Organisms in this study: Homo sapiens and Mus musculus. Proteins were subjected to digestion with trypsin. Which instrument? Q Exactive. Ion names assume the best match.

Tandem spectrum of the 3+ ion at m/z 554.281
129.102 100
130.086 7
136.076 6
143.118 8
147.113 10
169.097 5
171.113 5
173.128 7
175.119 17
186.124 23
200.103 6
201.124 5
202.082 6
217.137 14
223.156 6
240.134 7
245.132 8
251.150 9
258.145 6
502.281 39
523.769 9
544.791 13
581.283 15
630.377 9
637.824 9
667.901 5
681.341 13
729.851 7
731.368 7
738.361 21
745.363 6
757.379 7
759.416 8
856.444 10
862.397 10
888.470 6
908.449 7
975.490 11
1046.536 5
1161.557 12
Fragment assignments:
169.10 → b2-NH3
173.13 → int(SI-CO)
175.12 → y1
186.12 → b2
201.12 → int(SI)
202.08 → int(NS)
240.13 → int(EK-H2O)
258.15 → int(EK)
502.28 → y4
523.77 → y9²⁺
581.28 → y10²⁺
630.38 → y5
637.82 → y11²⁺
681.34 → y12²⁺
729.85 → y13-NH3²⁺
738.36 → y13²⁺
759.42 → y6
975.49 → y8
1046.54 → y9
1161.56 → y10
Proposed sequence: GKNSIDASEEKPVMR (99%)
Modified residues: none
Elemental formula: C68H117N21O25S
Calculated mass: 1659.8250 Da
Share of listed intensity explained: 49%
Bond coverage: 10 of 14
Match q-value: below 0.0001
Taxon: Homo sapiens
Stretches of unproven order: G1-K2, S8-E9, P12-M14